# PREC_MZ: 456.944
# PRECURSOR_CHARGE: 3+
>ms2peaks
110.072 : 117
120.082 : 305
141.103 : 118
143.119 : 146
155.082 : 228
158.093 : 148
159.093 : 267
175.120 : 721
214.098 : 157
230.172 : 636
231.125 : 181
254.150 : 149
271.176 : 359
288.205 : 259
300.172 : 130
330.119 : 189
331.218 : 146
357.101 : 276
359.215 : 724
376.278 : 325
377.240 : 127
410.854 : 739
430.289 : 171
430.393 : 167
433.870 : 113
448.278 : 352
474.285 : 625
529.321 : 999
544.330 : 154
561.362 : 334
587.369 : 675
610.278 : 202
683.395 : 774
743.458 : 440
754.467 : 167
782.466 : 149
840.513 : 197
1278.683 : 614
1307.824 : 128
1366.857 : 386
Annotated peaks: 175.120 = y1, 288.205 = y2, 474.285 = y3, 587.369 = y4, 743.458 = y6, 840.513 = y7, 359.215 = b1, 529.321 = b3, 683.395 = b5, 782.466 = b6, 158.093 = y1-NH3, 271.176 = y2-NH3, 331.218 = a1, 430.289 = a2, 754.467 = a6, 155.082 = PG internal, 254.150 = PGV internal, 300.172 = LW internal, 159.093 = imm(W), 230.172 = whole tag
Call: [TMT6plex]-EVAPGVLWLR (confidence 0.99)
PTMs: a TMT 6/10/11-plex tag on the N-terminus; Monoisotopic mass: 1367.8128 Da; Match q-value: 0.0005; Protein match: MBL fold metallo-hydrolase (H16_B1182, Q0K201); Measured neutral mass: 1367.810 Da

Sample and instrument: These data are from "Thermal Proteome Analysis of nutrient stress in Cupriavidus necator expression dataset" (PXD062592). The sample originates from Cupriavidus necator H16. Recorded for this sample: strain: H16; material: cells. Digestion was done with trypsin. Instrument for these spectra: Q Exactive. The software merged each recognised isotope cluster into one peak at charge 1.